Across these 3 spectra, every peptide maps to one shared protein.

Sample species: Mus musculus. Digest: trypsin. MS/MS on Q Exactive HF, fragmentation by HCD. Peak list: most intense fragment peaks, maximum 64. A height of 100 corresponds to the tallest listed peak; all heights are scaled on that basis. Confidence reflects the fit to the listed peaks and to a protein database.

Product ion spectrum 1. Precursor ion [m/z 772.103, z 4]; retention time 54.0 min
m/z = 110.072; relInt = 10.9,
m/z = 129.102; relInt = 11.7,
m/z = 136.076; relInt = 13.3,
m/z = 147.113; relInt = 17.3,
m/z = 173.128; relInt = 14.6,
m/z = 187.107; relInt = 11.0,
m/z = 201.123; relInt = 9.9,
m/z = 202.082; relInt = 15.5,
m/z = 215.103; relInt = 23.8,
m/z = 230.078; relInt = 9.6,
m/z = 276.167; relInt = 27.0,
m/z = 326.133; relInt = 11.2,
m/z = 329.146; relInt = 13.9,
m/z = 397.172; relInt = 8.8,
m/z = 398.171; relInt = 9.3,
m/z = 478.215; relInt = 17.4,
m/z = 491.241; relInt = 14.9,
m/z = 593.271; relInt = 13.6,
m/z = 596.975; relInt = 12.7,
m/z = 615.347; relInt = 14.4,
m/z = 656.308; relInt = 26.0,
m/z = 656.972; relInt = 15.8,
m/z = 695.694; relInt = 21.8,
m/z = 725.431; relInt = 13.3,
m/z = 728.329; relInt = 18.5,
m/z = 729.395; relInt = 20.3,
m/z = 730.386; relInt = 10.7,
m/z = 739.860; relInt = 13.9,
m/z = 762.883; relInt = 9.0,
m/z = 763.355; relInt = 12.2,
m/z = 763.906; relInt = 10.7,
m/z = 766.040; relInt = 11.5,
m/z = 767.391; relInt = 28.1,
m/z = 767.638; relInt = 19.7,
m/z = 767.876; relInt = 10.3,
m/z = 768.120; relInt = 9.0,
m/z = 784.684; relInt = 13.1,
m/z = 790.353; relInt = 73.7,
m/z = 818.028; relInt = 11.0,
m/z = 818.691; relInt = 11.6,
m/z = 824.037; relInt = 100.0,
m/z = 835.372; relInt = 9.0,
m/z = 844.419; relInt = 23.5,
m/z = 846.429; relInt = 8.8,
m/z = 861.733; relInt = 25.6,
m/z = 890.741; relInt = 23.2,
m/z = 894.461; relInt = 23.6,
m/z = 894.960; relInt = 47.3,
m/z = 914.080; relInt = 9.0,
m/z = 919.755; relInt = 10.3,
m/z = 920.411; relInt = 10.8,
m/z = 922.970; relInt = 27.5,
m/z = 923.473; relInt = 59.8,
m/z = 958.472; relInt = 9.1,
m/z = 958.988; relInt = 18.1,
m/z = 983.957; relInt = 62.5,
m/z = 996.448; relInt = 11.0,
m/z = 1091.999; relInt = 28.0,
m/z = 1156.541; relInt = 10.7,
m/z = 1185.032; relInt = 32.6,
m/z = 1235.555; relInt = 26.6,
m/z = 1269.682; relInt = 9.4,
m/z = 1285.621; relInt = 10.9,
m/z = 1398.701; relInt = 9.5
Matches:
1. VDNSSLTGESEPQTRSPDCTHDNPLETR 99%
Assigned peaks: 110.072 Imm-H, 173.128 int(SL-CO), 187.107 a2, 201.123 int(SL), 202.082 int(NS), 215.103 b2, 230.078 int(DN), 276.167 y2, 329.146 b3, 398.171 b4-H2O, 491.241 y8²⁺, 593.271 y10²⁺, 615.347 y5, 656.308 y17³⁺, 728.329 y19³⁺, 729.395 y6, 790.353 y21³⁺, 824.037 y22³⁺, 844.419 y7, 861.733 y23³⁺, 890.741 y24³⁺, 919.755 y25³⁺, 983.957 y17²⁺, 1091.999 y19²⁺, 1185.032 y21²⁺, 1235.555 y22²⁺

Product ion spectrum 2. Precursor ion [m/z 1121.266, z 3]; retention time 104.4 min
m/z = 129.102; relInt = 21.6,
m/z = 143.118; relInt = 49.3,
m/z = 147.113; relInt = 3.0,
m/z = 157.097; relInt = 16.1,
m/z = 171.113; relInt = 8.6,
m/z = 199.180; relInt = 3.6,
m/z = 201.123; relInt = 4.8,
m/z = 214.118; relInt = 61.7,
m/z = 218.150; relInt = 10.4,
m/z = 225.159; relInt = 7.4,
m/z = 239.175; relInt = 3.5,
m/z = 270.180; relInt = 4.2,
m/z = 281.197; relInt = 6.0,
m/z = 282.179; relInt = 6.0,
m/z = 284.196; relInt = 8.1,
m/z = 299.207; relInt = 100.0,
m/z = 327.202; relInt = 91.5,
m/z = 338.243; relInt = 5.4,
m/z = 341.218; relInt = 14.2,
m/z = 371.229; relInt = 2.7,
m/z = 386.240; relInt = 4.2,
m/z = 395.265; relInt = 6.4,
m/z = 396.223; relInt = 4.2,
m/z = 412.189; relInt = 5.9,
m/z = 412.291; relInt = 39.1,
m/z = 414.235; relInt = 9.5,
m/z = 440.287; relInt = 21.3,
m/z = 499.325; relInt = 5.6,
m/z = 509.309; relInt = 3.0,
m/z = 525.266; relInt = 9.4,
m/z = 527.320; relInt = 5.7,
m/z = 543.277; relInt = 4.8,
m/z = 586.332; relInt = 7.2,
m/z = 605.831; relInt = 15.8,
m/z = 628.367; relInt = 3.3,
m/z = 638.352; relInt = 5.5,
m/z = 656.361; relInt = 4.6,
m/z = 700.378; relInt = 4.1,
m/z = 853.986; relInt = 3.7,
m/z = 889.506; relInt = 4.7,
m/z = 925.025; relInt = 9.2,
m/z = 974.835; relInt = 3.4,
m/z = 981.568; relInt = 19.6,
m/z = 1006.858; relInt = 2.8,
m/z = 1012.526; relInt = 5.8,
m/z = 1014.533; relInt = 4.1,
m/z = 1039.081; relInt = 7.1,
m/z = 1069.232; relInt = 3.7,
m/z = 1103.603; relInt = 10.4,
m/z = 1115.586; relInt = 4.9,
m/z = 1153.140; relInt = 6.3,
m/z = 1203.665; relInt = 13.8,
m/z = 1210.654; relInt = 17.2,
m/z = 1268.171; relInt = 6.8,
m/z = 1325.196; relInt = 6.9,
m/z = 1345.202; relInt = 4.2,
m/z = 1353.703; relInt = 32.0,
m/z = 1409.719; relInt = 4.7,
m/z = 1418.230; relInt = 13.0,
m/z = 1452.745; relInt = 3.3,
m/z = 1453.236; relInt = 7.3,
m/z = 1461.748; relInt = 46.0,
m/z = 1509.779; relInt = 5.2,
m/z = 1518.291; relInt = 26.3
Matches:
1. GVGIISEGNETVEDIAARLNIPVSQVNPRDAK 99%
Assigned peaks: 129.102 a2, 143.118 int(GI-CO), 147.113 y1, 157.097 b2, 171.113 int(GI), 201.123 y2-NH3, 214.118 b3, 218.150 y2, 270.180 int(VGI), 284.196 int(GII), 299.207 a4, 327.202 b4, 341.218 int(LNI), 371.229 int(GIIS), 412.291 a5, 414.235 int(VSQV), 440.287 b5, 499.325 a6, 509.309 b6-H2O, 527.320 b6, 586.332 y5, 605.831 y11²⁺, 628.367 a7, 638.352 b7-H2O, 656.361 b7, 700.378 y6, 853.986 y15²⁺, 889.506 y16²⁺, 925.025 y17²⁺, 981.568 y18²⁺, 1014.533 y9, 1039.081 y19²⁺, 1069.232 y30³⁺, 1103.603 y20²⁺, 1115.586 precursor-NH3³⁺, 1153.140 y21²⁺, 1203.665 y22²⁺, 1210.654 y11, 1268.171 y23²⁺, 1325.196 y24²⁺, 1345.202 y25-NH3²⁺, 1353.703 y25²⁺, 1409.719 y26-NH3²⁺, 1418.230 y26²⁺, 1452.745 y27-H2O²⁺, 1453.236 y27-NH3²⁺, 1461.748 y27²⁺, 1509.779 y28-NH3²⁺, 1518.291 y28²⁺

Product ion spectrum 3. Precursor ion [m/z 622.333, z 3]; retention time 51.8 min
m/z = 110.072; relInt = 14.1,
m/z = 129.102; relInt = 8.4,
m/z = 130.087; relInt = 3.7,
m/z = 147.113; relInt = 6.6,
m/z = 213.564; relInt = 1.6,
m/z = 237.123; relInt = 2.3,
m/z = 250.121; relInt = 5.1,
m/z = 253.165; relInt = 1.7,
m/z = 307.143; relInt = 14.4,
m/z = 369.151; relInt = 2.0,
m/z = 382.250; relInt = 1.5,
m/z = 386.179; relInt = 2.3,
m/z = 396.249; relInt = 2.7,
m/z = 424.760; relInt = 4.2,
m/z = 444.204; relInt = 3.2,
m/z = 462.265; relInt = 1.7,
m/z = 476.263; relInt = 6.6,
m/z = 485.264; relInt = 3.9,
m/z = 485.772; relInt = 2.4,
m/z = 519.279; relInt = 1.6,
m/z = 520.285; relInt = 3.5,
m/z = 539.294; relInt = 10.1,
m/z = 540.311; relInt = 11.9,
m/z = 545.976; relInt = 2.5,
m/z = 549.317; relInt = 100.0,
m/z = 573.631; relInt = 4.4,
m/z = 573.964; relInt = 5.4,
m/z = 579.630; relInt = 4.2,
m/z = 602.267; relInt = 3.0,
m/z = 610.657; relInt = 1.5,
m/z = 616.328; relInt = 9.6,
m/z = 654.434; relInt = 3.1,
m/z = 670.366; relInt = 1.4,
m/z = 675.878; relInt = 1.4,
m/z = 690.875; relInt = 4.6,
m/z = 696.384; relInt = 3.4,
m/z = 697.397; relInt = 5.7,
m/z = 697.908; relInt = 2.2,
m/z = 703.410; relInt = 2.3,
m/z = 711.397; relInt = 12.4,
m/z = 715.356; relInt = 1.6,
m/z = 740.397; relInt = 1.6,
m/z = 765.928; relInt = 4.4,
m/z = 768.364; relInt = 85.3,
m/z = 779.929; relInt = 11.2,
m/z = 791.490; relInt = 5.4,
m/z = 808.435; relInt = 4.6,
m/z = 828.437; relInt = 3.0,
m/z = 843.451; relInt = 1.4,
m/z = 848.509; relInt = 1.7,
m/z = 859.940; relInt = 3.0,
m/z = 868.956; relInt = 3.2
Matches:
1. GGDRVPADLRIISAHGCK 99%
Assigned peaks: 110.072 Imm-H, 129.102 y1-H2O, 130.087 y1-NH3, 147.113 y1, 250.121 y2, 307.143 y3, 369.151 b4-NH3, 386.179 b4, 444.204 y4, 519.279 b10²⁺, 540.311 y10-H2O²⁺, 545.976 y15³⁺, 549.317 y10²⁺, 602.267 y6, 616.328 precursor-H2O³⁺, 675.878 b13²⁺, 690.875 y13²⁺, 711.397 b14²⁺, 715.356 y7, 768.364 b8, 779.929 b15²⁺, 808.435 b16²⁺, 828.437 y8, 859.940 b17²⁺

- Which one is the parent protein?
  Sodium/potassium-transporting ATPase subunit alpha-3 (Atp1a3, Q6PIC6).

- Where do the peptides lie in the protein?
  GGDRVPADLRIISAHGCK (185-202), VDNSSLTGESEPQTRSPDCTHDNPLETR (203-230), GVGIISEGNETVEDIAARLNIPVSQVNPRDAK (620-651).

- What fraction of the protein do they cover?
  The covered part amounts to 78 of 1013 residues (8%).